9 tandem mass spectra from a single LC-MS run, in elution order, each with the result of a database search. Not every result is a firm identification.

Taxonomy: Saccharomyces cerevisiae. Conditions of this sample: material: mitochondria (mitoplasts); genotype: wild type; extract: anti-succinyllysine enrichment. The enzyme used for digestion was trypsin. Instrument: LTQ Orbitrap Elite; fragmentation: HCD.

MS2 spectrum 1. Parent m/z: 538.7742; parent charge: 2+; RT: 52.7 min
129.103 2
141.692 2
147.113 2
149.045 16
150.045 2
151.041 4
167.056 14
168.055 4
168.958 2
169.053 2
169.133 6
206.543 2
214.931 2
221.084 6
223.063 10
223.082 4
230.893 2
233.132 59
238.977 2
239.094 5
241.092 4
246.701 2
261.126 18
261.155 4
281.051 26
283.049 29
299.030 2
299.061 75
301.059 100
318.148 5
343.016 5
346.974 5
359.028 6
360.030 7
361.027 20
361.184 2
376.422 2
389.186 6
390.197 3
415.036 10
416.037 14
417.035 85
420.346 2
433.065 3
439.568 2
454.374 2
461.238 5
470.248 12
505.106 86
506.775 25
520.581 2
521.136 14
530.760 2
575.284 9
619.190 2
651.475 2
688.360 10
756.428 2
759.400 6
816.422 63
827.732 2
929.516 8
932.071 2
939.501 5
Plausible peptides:
1. M(ox)IGAINAENK	99%
Monoisotopic mass: 1075.5332 Da
Intensity explained: 26%
Bonds covered: 8 of 9
Annotated peaks:
129.103 2 y1-H2O
141.692 2 ?
147.113 2 y1
149.045 16 ?
150.045 2 ?
151.041 4 ?
167.056 14 ?
168.055 4 ?
168.958 2 ?
169.053 2 ?
169.133 6 ?
206.543 2 ?
214.931 2 ?
221.084 6 ?
223.063 10 ?
223.082 4 ?
230.893 2 ?
233.132 59 a2
238.977 2 ?
239.094 5 ?
241.092 4 ?
246.701 2 ?
261.126 18 b2
261.155 4 y2
281.051 26 ?
283.049 29 ?
299.030 2 ?
299.061 75 ?
301.059 100 ?
318.148 5 b3
343.016 5 ?
346.974 5 ?
359.028 6 ?
360.030 7 ?
361.027 20 ?
361.184 2 ?
376.422 2 ?
389.186 6 b4
390.197 3 y3
415.036 10 ?
416.037 14 ?
417.035 85 ?
420.346 2 ?
433.065 3 ?
439.568 2 ?
454.374 2 ?
461.238 5 y4
470.248 12 ?
505.106 86 ?
506.775 25 parent-CH4SO^2
520.581 2 ?
521.136 14 ?
530.760 2 ?
575.284 9 y5
619.190 2 ?
651.475 2 ?
688.360 10 y6
756.428 2 ?
759.400 6 y7
816.422 63 y8
827.732 2 ?
929.516 8 ?
932.071 2 ?
939.501 5 ?

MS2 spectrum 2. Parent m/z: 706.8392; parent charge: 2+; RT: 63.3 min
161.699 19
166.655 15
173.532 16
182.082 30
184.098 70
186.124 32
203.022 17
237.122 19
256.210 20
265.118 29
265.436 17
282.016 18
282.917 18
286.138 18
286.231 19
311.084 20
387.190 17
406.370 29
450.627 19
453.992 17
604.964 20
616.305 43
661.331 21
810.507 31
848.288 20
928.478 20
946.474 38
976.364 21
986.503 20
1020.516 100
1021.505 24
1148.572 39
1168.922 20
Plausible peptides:
1. YTGKPNPSTGK(succ)Y	40%
2. another sequence or form	60%
Annotated peaks:
161.699 19 ?
166.655 15 ?
173.532 16 ?
182.082 30 y1
184.098 70 ?
186.124 32 ?
203.022 17 ?
237.122 19 a2
256.210 20 ?
265.118 29 b2
265.436 17 ?
282.016 18 ?
282.917 18 ?
286.138 18 int. PST
286.231 19 ?
311.084 20 ?
387.190 17 int. TGK(succ)
406.370 29 ?
450.627 19 ?
453.992 17 ?
604.964 20 ?
616.305 43 b11^2
661.331 21 b6
810.507 31 ?
848.288 20 ?
928.478 20 ?
946.474 38 b9
976.364 21 ?
986.503 20 ?
1020.516 100 ?
1021.505 24 ?
1148.572 39 y10
1168.922 20 ?

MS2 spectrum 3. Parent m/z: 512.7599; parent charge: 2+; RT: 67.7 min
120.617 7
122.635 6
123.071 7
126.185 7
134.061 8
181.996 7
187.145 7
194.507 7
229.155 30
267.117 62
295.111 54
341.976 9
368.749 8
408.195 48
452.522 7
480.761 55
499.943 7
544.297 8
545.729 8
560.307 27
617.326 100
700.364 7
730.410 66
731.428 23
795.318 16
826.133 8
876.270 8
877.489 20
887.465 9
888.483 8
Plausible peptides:
1. M(ox)FLGPTGTGK	80%
2. another sequence or form	20%
Annotated peaks:
120.617 7 ?
122.635 6 ?
123.071 7 ?
126.185 7 ?
134.061 8 ?
181.996 7 ?
187.145 7 ?
194.507 7 ?
229.155 30 ?
267.117 62 a2
295.111 54 b2
341.976 9 ?
368.749 8 ?
408.195 48 b3
452.522 7 ?
480.761 55 parent-CH4SO^2
499.943 7 ?
544.297 8 ?
545.729 8 ?
560.307 27 y6
617.326 100 y7
700.364 7 ?
730.410 66 y8
731.428 23 ?
795.318 16 ?
826.133 8 ?
876.270 8 ?
877.489 20 ?
887.465 9 ?
888.483 8 ?

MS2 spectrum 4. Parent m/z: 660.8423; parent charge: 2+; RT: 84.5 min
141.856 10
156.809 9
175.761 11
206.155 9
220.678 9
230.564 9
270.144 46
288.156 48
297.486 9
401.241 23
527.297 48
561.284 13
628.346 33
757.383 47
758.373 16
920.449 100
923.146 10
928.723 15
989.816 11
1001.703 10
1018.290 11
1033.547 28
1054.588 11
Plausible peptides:
1. SSIIYETPAPSR	90%
Monoisotopic mass: 1319.6721 Da
Intensity explained: 70%
Bonds covered: 5 of 11
Annotated peaks:
141.856 10 ?
156.809 9 ?
175.761 11 ?
206.155 9 ?
220.678 9 ?
230.564 9 ?
270.144 46 b3-H2O
288.156 48 b3
297.486 9 ?
401.241 23 b4
527.297 48 y5
561.284 13 ?
628.346 33 y6
757.383 47 y7
758.373 16 ?
920.449 100 y8
923.146 10 ?
928.723 15 ?
989.816 11 ?
1001.703 10 ?
1018.290 11 ?
1033.547 28 y9
1054.588 11 ?

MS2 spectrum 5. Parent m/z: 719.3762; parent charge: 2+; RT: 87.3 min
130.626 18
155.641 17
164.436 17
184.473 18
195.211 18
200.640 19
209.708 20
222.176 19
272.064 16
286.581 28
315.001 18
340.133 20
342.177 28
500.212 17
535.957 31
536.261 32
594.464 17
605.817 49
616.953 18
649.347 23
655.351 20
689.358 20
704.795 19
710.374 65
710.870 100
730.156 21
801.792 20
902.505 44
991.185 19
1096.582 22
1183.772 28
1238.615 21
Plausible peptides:
1. AGVNGHLDGIELSR	80%
2. another sequence or form	20%
Annotated peaks:
130.626 18 ?
155.641 17 ?
164.436 17 ?
184.473 18 ?
195.211 18 ?
200.640 19 ?
209.708 20 ?
222.176 19 ?
272.064 16 ?
286.581 28 ?
315.001 18 ?
340.133 20 ?
342.177 28 b4
500.212 17 ?
535.957 31 ?
536.261 32 b6
594.464 17 ?
605.817 49 y11^2
616.953 18 ?
649.347 23 b7
655.351 20 y12^2
689.358 20 ?
704.795 19 ?
710.374 65 parent-H2O^2
710.870 100 parent-NH3^2
730.156 21 ?
801.792 20 ?
902.505 44 y8
991.185 19 ?
1096.582 22 y10
1183.772 28 ?
1238.615 21 ?

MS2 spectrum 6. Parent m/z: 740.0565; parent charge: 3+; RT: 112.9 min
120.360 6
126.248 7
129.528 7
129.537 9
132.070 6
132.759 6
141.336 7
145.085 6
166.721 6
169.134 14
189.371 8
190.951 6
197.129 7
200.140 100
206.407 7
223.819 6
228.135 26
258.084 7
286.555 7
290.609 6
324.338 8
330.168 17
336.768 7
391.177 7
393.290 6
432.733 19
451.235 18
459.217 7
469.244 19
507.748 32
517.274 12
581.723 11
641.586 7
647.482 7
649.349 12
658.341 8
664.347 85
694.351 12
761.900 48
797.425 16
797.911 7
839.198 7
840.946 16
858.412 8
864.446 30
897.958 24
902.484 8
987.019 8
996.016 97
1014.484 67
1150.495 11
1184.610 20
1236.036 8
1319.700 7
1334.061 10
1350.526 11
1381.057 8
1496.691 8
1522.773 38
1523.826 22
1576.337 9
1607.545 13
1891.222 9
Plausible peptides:
1. NIPVNSAPGALGLPEKEFHK(succ)	25%
2. NIPVNSAPGALGLPEK(succ)EFHK	15%
3. another sequence or form	60%
The site of the modification is ambiguous.
Annotated peaks for the first candidate:
120.360 6 ?
126.248 7 ?
129.528 7 ?
129.537 9 ?
132.070 6 ?
132.759 6 ?
141.336 7 ?
145.085 6 ?
166.721 6 ?
169.134 14 int. PV-CO
189.371 8 ?
190.951 6 ?
197.129 7 int. PV
200.140 100 a2
206.407 7 ?
223.819 6 ?
228.135 26 b2
258.084 7 ?
286.555 7 ?
290.609 6 ?
324.338 8 ?
330.168 17 ?
336.768 7 ?
391.177 7 ?
393.290 6 ?
432.733 19 ?
451.235 18 ?
459.217 7 y6^2
469.244 19 int. PVNSA
507.748 32 y7^2
517.274 12 ?
581.723 11 ?
641.586 7 ?
647.482 7 ?
649.349 12 y10^2
658.341 8 ?
664.347 85 y18^3
694.351 12 ?
761.900 48 y13^2
797.425 16 y14^2
797.911 7 ?
839.198 7 ?
840.946 16 y15^2
858.412 8 ?
864.446 30 ?
897.958 24 y16^2
902.484 8 ?
987.019 8 y18-H2O^2
996.016 97 y18^2
1014.484 67 y7
1150.495 11 ?
1184.610 20 y9
1236.036 8 ?
1319.700 7 ?
1334.061 10 ?
1350.526 11 ?
1381.057 8 ?
1496.691 8 ?
1522.773 38 y13
1523.826 22 ?
1576.337 9 ?
1607.545 13 ?
1891.222 9 ?

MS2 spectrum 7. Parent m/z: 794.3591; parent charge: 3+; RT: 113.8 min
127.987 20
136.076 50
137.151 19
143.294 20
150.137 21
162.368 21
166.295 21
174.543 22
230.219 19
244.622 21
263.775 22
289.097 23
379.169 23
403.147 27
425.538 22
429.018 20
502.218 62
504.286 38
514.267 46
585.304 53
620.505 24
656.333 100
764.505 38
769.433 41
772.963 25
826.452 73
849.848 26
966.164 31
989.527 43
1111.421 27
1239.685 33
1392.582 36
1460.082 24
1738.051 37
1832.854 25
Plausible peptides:
1. SADEVINM(ox)ANDSEYGLAAGIHTS	90%
Monoisotopic mass: 2380.0489 Da
Intensity explained: 46%
Bonds covered: 8 of 22
Annotated peaks:
127.987 20 ?
136.076 50 imm(Y)
137.151 19 ?
143.294 20 ?
150.137 21 ?
162.368 21 ?
166.295 21 ?
174.543 22 ?
230.219 19 ?
244.622 21 ?
263.775 22 ?
289.097 23 ?
379.169 23 ?
403.147 27 b4
425.538 22 ?
429.018 20 ?
502.218 62 b5
504.286 38 ?
514.267 46 y5
585.304 53 y6
620.505 24 ?
656.333 100 y7
764.505 38 ?
769.433 41 y8
772.963 25 ?
826.452 73 y9
849.848 26 ?
966.164 31 ?
989.527 43 y10
1111.421 27 ?
1239.685 33 ?
1392.582 36 b13
1460.082 24 ?
1738.051 37 ?
1832.854 25 ?

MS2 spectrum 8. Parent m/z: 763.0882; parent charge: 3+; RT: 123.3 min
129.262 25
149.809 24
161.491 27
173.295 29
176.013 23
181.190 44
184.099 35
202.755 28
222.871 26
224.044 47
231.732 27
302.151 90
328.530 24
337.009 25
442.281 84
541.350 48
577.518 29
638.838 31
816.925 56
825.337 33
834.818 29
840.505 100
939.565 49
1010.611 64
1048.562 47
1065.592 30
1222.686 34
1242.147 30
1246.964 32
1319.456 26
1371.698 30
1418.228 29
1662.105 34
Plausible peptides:
1. SVHEPVQTGLK(succ)AVDALVPIGR picked at isotope +1	40%
2. another sequence or form	60%
Annotated peaks:
129.262 25 ?
149.809 24 ?
161.491 27 ?
173.295 29 ?
176.013 23 ?
181.190 44 ?
184.099 35 ?
202.755 28 ?
222.871 26 ?
224.044 47 ?
231.732 27 ?
302.151 90 ?
328.530 24 ?
337.009 25 ?
442.281 84 y4
541.350 48 y5
577.518 29 ?
638.838 31 b11^2
816.925 56 b15^2
825.337 33 ?
834.818 29 ?
840.505 100 y8
939.565 49 y9
1010.611 64 y10
1048.562 47 b10
1065.592 30 ?
1222.686 34 ?
1242.147 30 ?
1246.964 32 ?
1319.456 26 ?
1371.698 30 ?
1418.228 29 ?
1662.105 34 ?

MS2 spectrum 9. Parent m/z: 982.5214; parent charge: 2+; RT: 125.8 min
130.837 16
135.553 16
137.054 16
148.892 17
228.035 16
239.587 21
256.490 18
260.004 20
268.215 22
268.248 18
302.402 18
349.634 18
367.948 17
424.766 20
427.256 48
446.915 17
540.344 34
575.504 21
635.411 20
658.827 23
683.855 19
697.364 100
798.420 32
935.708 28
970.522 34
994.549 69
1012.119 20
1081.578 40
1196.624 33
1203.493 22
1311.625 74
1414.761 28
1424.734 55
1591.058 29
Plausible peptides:
1. ALLELLDDSPVTPGEARPA	90%
Monoisotopic mass: 1963.0262 Da
Intensity explained: 54%
Bonds covered: 8 of 18
Annotated peaks:
130.837 16 ?
135.553 16 ?
137.054 16 ?
148.892 17 ?
228.035 16 ?
239.587 21 ?
256.490 18 ?
260.004 20 ?
268.215 22 ?
268.248 18 ?
302.402 18 ?
349.634 18 ?
367.948 17 ?
424.766 20 ?
427.256 48 b4
446.915 17 ?
540.344 34 b5
575.504 21 ?
635.411 20 b6-H2O
658.827 23 ?
683.855 19 ?
697.364 100 y7
798.420 32 y8
935.708 28 ?
970.522 34 b9
994.549 69 y10
1012.119 20 ?
1081.578 40 y11
1196.624 33 y12
1203.493 22 ?
1311.625 74 y13
1414.761 28 ?
1424.734 55 y14
1591.058 29 ?